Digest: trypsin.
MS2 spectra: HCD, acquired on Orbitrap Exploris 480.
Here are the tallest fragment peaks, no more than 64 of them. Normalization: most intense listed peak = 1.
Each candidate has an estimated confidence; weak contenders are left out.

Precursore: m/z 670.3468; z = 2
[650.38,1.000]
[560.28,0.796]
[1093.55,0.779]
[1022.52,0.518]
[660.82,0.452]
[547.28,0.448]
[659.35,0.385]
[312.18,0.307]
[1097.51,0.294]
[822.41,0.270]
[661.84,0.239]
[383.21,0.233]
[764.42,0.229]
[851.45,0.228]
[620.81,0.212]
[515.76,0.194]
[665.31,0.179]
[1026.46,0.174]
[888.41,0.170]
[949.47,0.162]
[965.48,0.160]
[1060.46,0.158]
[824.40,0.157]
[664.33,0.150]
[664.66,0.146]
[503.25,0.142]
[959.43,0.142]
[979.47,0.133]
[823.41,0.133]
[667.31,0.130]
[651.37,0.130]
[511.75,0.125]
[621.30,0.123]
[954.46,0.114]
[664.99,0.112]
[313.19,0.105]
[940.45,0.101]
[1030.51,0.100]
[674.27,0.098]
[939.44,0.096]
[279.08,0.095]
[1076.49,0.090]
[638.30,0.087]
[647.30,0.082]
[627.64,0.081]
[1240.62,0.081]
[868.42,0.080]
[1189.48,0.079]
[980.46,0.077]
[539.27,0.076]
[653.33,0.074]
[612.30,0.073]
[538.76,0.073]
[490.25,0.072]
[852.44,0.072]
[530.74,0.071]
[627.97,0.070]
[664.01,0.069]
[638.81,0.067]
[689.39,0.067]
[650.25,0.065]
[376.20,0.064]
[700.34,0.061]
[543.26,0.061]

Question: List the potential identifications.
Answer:
1. VFAGNSNPGLAHR, probability 99%

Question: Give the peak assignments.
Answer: 312.18 -> y2+, 383.21 -> y3+, 503.25 -> y10-NH3++, 511.75 -> y10++, 538.76 -> y11-NH3++, 539.27 -> y11-NH3++ 13C, 547.28 -> y11++, 612.30 -> y12-NH3++, 620.81 -> y12++, 650.38 -> y6+, 661.84 -> precursor-NH3++, 764.42 -> y7+, 851.45 -> y8+, 940.45 -> b10-NH3+, 965.48 -> y9+, 1022.52 -> y10+, 1093.55 -> y11+, 1240.62 -> y12+

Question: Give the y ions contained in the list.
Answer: y2, y3, y6, y7, y8, y9, y10, y11 and y12.

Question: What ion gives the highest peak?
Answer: The annotation at m/z 650.38 is y6+, which stands for the last 6 residues (PGLAHR), charge 1+.

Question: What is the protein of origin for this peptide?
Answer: Ribose-phosphate pyrophosphokinase (prs, Q1D294), residues 8 to 20.

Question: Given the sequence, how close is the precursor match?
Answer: Error -0.2 ppm vs. calculated m/z 670.3469.